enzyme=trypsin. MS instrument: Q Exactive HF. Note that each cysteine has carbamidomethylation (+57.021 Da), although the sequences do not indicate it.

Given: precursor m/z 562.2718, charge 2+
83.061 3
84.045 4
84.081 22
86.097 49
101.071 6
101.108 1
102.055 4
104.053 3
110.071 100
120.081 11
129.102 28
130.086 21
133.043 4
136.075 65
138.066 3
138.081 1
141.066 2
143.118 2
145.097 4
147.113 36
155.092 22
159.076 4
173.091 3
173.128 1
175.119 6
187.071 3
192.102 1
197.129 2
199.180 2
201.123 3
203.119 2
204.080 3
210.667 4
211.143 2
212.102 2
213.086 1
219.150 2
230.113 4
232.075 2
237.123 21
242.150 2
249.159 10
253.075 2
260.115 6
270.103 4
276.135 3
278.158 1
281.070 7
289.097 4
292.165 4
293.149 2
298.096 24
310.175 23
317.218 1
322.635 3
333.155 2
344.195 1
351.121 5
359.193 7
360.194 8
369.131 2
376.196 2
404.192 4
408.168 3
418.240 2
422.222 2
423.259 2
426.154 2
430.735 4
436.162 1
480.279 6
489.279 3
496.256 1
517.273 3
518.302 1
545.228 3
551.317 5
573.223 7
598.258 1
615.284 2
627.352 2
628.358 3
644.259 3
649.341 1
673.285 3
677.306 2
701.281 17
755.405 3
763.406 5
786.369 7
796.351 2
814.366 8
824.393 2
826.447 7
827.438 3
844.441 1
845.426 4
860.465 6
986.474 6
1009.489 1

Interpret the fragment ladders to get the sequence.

The 2+ precursor ion, m/z 562.2718, has neutral mass 1122.529 Da.

The y ions, taken from the C-terminus, build up from water plus a proton (19.018):
y1 147.113: +128.095 = K
y2 310.175: +163.062 = Y
y3 423.259: +113.084 = L/I
y4 480.279: +57.020 = G
y5 551.317: +71.038 = A
y7 755.405: +204.088 = a gap that may be F + G (this step gives no order)
y8 826.447: +71.042 = A
y9 986.474: +160.027 = C(+57.02)
Subtracting the last y ion from MH+: 137.06 = H

Stepping through the b ions from the N-terminus, beginning from a proton (1.007):
b2 298.096: +297.089 = a gap that may be C(+57.02) + H (this step gives no order)
b3 369.131: +71.035 = A
b4 426.154: +57.023 = G
b5 573.223: +147.069 = F
b6 644.259: +71.036 = A
b7 701.281: +57.022 = G
b8 814.366: +113.085 = L/I
Mass difference, last b ion to MH+ minus H2O: 291.16 = a gap that may be K + Y (this step gives no order)

The match is the peptide HCAGFAGLYK. Its calculated mass is 1122.528 Da. Caveat: nothing in these steps tells L from I.

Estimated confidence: 99%
Fragment ions: 84.081 is immonium K-17, 86.097 is immonium L/I, 101.108 is immonium K, 110.071 is immonium H, 120.081 is immonium F, 129.102 is y1-18, 130.086 is y1-17, 133.043 is immonium C(cam), 136.075 is immonium Y, 147.113 is y1, 204.080 is int CA-28, 232.075 is int CA, 242.150 is int AGL, 270.103 is a2, 276.135 is int AGF, 289.097 is int CAG, 292.165 is y2-18, 293.149 is y2-17, 298.096 is b2, 310.175 is y2, 322.635 is b6^2, 333.155 is int GFAG, 351.121 is b3-18, 369.131 is b3, 423.259 is y3, 426.154 is b4, 436.162 is int CAGF, 480.279 is y4, 545.228 is a5, 551.317 is y5, 573.223 is b5, 644.259 is b6, 673.285 is a7, 701.281 is b7, 755.405 is y7, 786.369 is a8, 796.351 is b8-18, 814.366 is b8, 826.447 is y8, 986.474 is y9